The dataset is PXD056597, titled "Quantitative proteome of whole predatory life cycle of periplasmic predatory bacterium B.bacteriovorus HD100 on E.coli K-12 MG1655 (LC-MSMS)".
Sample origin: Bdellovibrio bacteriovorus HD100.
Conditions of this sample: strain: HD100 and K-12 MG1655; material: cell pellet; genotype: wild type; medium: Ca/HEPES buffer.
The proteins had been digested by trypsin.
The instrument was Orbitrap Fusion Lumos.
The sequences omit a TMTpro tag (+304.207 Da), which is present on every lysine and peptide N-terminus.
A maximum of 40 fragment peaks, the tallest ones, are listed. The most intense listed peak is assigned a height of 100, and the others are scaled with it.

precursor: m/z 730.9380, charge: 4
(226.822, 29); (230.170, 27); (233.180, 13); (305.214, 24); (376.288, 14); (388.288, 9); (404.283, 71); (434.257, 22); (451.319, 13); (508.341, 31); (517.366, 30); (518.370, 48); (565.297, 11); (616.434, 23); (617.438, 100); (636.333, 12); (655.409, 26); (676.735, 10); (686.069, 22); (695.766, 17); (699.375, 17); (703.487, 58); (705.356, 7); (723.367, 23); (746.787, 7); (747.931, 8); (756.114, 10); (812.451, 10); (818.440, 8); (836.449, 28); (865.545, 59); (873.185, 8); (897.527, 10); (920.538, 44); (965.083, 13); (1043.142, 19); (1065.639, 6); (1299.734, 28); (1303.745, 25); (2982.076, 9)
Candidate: EMASLPKEEKPLFGK
Confidence: 0.99
Alternative assignments: none in contention
Formula: C109[13C]28H226N22[15N]8O35S | Error: -0.7 ppm | Explained intensity: 37% | Bond coverage: 11 of 14 | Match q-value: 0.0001 | Source protein: Phenylalanine--tRNA ligase alpha subunit (pheS, Q6MMJ2) | Location: 46-60 | Taxon: Bdellovibrio bacteriovorus | Residues whose order the peaks leave open: P6-E8, P11-L12
Annotation: {"y_1": 451.319, "y_2": 508.341, "y_3": 655.409, "y_5": 865.545, "y_10^2": 1043.142, "y_10^3": 695.766, "b_1": 434.257, "b_2": 565.297, "b_3": 636.333, "b_4": 723.367, "b_5": 836.449, "b_8^2": 747.931, "b_9^2": 812.451, "b_10^3": 686.069, "b_12^3": 756.114, "b_4-H2O": 705.356, "b_5-H2O": 818.440, "intact tag": 305.214}